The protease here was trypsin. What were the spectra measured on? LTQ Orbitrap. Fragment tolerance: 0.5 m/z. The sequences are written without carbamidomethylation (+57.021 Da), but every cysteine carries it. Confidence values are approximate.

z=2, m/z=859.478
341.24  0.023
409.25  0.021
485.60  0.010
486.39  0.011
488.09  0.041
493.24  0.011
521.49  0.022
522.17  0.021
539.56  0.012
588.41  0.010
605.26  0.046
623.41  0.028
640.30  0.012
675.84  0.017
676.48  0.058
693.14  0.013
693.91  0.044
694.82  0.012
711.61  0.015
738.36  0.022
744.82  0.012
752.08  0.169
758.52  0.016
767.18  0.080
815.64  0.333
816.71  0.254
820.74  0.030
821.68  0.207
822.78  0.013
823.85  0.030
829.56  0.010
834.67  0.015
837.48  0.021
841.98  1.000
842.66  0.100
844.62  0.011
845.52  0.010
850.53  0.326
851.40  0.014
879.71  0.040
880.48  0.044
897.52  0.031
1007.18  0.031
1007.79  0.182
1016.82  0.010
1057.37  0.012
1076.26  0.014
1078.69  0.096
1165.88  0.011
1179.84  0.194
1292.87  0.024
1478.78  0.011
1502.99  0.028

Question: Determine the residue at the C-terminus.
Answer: Lysine (K).

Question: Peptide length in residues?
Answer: 15 residues.

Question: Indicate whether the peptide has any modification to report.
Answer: Yes, the following: a heavy SILAC label on K15.

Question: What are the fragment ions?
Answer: 821.68 -> y7; 1007.79 -> y8; 1078.69 -> y9; 1179.84 -> y10; 1292.87 -> y11; 1502.99 -> y13; 752.08 -> y13++; 897.52 -> b8; 409.25 -> b4-NH3; 521.49 -> b5-H2O; 623.41 -> b6-NH3; 879.71 -> b8-H2O; 880.48 -> b8-NH3; 850.53 -> prec-H2O++; 822.78 -> y7 isotope

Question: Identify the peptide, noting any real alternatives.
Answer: QSPLITAWPEELISK[+6.0201] (confident, 99%)